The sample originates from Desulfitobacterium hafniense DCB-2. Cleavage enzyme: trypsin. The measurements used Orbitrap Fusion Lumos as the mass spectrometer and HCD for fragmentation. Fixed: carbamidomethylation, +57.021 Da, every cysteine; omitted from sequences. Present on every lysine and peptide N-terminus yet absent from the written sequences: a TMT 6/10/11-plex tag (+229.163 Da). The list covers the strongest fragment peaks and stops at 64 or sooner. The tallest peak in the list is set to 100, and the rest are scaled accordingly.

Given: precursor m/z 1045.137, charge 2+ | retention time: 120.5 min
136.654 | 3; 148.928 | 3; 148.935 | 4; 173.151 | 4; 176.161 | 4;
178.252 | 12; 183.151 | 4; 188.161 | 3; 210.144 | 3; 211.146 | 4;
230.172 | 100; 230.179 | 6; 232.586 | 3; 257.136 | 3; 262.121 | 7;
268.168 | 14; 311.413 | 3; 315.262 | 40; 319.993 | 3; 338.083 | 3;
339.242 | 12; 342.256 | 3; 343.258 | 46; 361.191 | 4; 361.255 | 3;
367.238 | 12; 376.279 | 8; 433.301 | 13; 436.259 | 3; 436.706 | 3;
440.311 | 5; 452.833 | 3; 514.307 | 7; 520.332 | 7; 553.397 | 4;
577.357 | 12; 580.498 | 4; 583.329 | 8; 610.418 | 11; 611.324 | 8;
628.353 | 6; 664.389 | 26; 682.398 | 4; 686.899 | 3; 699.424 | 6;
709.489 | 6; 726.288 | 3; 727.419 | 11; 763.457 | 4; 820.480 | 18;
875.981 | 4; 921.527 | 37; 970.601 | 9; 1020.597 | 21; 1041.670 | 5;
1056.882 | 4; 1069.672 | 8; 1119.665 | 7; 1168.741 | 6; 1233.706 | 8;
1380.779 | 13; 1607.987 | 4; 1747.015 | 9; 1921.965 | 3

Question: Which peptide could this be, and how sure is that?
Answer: IPLGVFNVVTGVSGSGK
Posterior probability: 0.99

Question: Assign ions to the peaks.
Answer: 183.15 internal-PL-28; 211.15 internal-PL; 230.17 cleaved tag; 262.12 internal-FN; 268.17 internal-PLG; 315.26 a1; 343.26 b1; 361.19 internal-VFN; 367.24 internal-PLGV; 376.28 y1; 433.30 y2; 440.31 b2; 514.31 internal-PLGVF; 520.33 y3; 553.40 b3; 577.36 y4; 610.42 b4; 628.35 internal-PLGVFN; 664.39 y5; 709.49 b5; 763.46 y6; 820.48 y7; 921.53 y8; 970.60 b7; 1020.60 y9; 1041.67 a8; 1069.67 b8; 1119.67 y10; 1168.74 b9; 1233.71 y11; 1380.78 y12; 1747.02 y16

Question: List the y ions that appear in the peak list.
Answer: y1, y2, y3, y4, y5, y6, y7, y8, y9, y10, y11, y12 and y16.